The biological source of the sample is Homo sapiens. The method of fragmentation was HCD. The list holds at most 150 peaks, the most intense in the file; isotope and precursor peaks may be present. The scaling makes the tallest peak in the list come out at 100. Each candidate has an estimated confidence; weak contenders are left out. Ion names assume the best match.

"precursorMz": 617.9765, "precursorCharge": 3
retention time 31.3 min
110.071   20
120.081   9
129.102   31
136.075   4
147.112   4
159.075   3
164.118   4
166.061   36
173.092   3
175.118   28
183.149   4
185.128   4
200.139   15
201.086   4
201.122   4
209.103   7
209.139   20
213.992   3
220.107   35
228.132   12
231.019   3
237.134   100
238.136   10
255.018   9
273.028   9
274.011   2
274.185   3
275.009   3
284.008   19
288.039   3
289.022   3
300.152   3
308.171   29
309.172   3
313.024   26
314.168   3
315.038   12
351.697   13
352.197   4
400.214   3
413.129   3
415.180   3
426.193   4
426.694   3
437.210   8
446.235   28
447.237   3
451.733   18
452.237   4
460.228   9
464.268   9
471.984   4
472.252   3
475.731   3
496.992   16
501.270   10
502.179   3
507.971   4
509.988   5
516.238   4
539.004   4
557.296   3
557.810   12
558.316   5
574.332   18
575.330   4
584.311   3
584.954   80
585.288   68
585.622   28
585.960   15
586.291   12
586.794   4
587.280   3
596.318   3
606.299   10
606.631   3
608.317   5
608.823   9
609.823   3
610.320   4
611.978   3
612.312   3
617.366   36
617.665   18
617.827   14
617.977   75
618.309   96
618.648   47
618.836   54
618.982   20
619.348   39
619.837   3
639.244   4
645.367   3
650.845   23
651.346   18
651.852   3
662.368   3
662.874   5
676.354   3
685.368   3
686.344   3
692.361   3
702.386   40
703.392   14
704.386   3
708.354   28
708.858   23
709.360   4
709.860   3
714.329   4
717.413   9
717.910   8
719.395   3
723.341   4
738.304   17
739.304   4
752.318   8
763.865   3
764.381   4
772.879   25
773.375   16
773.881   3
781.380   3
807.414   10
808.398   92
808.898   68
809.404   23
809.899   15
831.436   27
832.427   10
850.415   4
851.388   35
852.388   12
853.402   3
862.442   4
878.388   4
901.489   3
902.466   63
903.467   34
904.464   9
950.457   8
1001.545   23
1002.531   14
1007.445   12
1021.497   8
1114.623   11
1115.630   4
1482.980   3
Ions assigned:
y14++: 708.35
y15++: 772.88
y16++: 808.40
y17+++: 584.95
b2+: 237.13
b3+: 308.17
b4+: 437.21
b8+: 850.42
y3-H2O+: 300.15
y5-H2O+: 557.30
y7-NH3+: 686.34
y15-H2O++: 763.87
a2+: 209.14
p-H2O+++: 611.98
p+++: 617.98
internal EAL: 314.17
H immonium: 110.07
b2+ isotope: 238.14
b3+ isotope: 309.17
y17+++ isotope: 585.29
y17+++ 2nd isotope: 585.62
y17+++ 3rd isotope: 585.96
p-H2O+++ isotope: 612.31
p+++ isotope: 618.31
p+++ 2nd isotope: 618.65
p+++ 3rd isotope: 618.98
y14++ isotope: 708.86
y14++ 2nd isotope: 709.36
y14++ 3rd isotope: 709.86
y15++ isotope: 773.38
y15++ 2nd isotope: 773.88
y16++ isotope: 808.90
y16++ 2nd isotope: 809.40
y16++ 3rd isotope: 809.90
Plausible peptides: {"VHAENGELVAEGAKEALD": "60%"}
Precursor neutral mass: 1850.908 Da